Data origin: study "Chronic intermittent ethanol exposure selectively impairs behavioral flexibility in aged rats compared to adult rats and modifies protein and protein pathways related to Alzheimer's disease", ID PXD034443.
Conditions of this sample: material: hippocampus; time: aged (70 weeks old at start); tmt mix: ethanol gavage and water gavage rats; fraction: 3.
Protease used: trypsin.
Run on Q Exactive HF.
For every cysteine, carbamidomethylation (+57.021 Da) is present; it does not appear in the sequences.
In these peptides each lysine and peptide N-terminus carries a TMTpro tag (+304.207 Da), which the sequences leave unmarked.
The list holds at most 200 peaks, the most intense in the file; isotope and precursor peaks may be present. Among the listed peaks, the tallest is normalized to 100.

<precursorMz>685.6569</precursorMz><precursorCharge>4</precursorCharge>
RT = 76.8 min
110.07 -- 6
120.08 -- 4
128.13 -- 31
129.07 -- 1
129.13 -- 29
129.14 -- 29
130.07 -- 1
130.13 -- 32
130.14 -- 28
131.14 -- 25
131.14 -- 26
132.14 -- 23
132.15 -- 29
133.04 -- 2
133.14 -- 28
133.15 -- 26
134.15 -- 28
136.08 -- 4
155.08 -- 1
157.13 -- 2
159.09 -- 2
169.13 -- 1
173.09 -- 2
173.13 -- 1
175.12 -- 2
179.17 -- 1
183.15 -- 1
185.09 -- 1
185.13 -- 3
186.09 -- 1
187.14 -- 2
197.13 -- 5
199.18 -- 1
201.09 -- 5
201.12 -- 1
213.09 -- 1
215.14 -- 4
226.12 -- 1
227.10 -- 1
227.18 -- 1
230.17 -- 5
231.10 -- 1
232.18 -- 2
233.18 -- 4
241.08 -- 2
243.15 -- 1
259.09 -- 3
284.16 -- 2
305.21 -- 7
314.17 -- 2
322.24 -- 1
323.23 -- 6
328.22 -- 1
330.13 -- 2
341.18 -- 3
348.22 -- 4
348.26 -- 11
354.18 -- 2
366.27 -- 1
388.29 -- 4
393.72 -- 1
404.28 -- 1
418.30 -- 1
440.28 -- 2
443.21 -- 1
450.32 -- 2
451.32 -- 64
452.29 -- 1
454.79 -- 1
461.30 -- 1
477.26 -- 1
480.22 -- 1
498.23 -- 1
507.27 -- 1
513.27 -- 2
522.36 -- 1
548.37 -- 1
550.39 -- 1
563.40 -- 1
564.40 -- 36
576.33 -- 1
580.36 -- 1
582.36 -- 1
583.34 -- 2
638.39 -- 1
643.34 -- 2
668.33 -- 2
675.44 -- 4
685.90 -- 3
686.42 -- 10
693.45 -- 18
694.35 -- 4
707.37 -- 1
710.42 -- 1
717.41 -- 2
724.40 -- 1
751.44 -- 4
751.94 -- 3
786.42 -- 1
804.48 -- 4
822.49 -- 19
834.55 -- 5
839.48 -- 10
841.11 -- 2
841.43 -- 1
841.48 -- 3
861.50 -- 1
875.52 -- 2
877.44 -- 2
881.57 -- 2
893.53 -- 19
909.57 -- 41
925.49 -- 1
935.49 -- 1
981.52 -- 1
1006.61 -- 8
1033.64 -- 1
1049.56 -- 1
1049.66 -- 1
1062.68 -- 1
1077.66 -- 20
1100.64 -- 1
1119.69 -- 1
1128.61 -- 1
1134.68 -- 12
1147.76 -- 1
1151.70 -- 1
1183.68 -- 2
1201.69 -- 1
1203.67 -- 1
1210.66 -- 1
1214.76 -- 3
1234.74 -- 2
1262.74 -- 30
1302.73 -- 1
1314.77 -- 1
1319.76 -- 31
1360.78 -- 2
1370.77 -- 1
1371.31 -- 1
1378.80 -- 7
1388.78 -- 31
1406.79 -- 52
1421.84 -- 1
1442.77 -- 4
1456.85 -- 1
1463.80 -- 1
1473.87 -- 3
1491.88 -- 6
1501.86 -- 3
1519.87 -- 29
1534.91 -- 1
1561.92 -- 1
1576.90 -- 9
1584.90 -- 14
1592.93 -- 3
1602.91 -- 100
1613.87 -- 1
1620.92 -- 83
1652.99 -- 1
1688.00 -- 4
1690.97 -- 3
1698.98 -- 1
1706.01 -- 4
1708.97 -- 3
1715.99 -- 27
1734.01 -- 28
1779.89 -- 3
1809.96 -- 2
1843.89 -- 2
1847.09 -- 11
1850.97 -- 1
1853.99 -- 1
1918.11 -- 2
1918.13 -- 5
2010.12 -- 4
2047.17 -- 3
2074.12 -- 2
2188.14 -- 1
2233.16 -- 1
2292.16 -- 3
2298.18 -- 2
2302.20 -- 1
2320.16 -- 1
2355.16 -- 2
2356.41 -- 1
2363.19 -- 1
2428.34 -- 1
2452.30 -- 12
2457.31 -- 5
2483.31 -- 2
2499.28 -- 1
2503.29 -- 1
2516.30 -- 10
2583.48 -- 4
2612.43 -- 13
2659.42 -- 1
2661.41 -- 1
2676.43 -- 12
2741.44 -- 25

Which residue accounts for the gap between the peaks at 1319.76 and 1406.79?
The spacing comes out at 87.03. That corresponds to serine (S), residue mass 87.03.

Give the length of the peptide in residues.
It contains 18 residues.

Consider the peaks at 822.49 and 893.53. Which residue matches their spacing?
Between the peaks lies a gap of 71.04, matching alanine (A), for which the residue mass is 71.04.

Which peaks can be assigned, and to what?
y1 +K = 451.32, y2 +I = 564.40, y3 +E = 693.45, y4 +E = 822.49, y5 +A = 893.53, y7 +IL = 1119.69, b2 +N(deam)G = 477.26, b3 +K = 909.57, b4 +P = 1006.61, b5 +A = 1077.66, b6 +G = 1134.68, b7 +Q = 1262.74, b8 +G = 1319.76, b9 +S = 1406.79, b10 +I = 1519.87, b11 +T = 1620.92, b12 +I = 1734.01, b13 +L = 1847.09, b14 +A = 1918.13, b15 +E = 2047.17, y3-18 = 675.44, y4-18 = 804.48, y5-18 = 875.52, b8-17 = 1302.73, b9-18 = 1388.78, b10-18 = 1501.86, b10-18(2+) = 751.44, b11-18 = 1602.91, b12-18 = 1715.99, a3 = 881.57, a5 = 1049.66, a7 = 1234.74, a9 = 1378.80, a10 = 1491.88, a11 = 1592.93, a12 = 1706.01, internal-AG = 129.07, internal-LA-28 = 157.13, internal-AE-28 = 173.09, internal-SI-28 = 173.13, internal-LA = 185.13, internal-GQ = 186.09, internal-IT-28 = 187.14, internal-IT-18 = 197.13, internal-IL-28 = 199.18, internal-AE = 201.09, internal-SI = 201.12, internal-IT = 215.14, internal-PAG = 226.12, internal-IL = 227.18, internal-EE-28 = 231.10, internal-EE-18 = 241.08, internal-EE = 259.09, internal-LAE = 314.17, internal-ITI = 328.22, internal-AEE = 330.13, internal-PAGQ = 354.18, internal-LAEE = 443.21, internal-PAGQGS = 498.23, intact tag = 305.21, tag reporter = 128.13, tag reporter = 129.13, tag reporter = 129.14, tag reporter = 130.13, tag reporter = 130.14, tag reporter = 131.14, tag reporter = 131.14, tag reporter = 132.14, tag reporter = 132.15, tag reporter = 133.14, tag reporter = 133.15, tag reporter = 134.15, b10-18(2+) 13C = 751.94

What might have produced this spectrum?
N(deam)GKPAGQGSITILAEEIK
Posterior probability: 98%

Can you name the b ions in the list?
b2, b3, b4, b5, b6, b7, b8, b9, b10, b11, b12, b13, b14 and b15.

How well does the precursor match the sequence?
The error is -0.5 ppm, given a calculated m/z of 685.6573.

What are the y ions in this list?
y1, y2, y3, y4, y5 and y7.

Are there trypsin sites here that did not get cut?
Missed cleavages: none.